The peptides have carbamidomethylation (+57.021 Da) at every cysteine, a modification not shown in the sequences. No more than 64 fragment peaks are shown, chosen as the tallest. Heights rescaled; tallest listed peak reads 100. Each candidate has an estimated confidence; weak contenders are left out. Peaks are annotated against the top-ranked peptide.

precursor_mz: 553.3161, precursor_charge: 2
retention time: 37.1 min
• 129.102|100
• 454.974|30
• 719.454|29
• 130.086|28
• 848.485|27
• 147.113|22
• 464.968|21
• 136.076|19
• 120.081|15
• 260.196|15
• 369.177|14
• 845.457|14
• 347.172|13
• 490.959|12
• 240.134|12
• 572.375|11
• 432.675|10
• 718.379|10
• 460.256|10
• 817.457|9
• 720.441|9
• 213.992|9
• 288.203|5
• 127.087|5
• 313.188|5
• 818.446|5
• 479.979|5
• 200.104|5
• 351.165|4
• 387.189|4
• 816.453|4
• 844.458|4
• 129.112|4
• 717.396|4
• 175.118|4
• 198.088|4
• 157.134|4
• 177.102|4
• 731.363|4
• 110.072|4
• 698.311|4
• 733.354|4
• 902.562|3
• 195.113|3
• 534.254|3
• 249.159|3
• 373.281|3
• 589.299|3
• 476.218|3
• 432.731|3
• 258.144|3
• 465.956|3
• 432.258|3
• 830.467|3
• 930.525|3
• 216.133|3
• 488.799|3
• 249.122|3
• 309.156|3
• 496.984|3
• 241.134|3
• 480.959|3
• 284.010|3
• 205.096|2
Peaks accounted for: F immonium 120.081, y1-H2O 129.102, y1-NH3 130.086, y1 147.113, b2-H2O 240.134, b2 258.144, y2 260.196, AQI internal 313.188, FAQ internal 347.172, b3-H2O 369.177, y3 373.281, b3 387.189, FAQI internal 460.256, EFAQ internal 476.218, y8 2+ 488.799, b4 534.254, y5 572.375, y6 719.454, b6 733.354, y7-H2O 830.467, y7 848.485
Rank 1: (+42.01)-SKEFAQIIK (near certain, 99%)
Modifications: acetylation on the N-terminus; Calculated monoisotopic mass: 1104.6179 Da; Share of listed intensity explained: 56%; Organism: Homo sapiens; Measured neutral mass: 1104.618 Da

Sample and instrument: Source organism: Homo sapiens. Proteolytic enzyme: trypsin. Precursor fragmentation: HCD.